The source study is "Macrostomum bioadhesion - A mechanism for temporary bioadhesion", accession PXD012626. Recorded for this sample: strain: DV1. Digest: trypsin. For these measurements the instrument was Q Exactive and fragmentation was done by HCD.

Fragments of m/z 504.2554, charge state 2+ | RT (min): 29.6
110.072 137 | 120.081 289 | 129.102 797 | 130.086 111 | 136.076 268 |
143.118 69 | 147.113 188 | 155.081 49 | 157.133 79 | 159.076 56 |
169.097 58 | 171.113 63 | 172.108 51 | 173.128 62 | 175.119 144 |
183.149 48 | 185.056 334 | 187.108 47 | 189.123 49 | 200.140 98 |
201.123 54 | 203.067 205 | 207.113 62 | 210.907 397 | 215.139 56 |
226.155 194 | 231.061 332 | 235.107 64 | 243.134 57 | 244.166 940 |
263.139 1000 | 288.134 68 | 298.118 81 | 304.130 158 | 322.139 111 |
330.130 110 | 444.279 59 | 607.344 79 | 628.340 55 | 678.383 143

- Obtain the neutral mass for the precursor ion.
  Multiplying (m/z − 1.00728) by 2 gives a neutral mass of 1006.496 Da.

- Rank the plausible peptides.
  DDVAYSIPK
Confidence: 0.99

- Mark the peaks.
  {"129.102": "y1-H2O", "130.086": "y1-NH3", "136.076": "Imm-Y", "147.113": "y1", "203.067": "a2", "226.155": "y2-H2O", "231.061": "b2", "244.166": "y2", "304.130": "internal-AYS-H2O", "322.139": "internal-AYS", "330.130": "b3", "444.279": "y4", "607.344": "y5", "678.383": "y6"}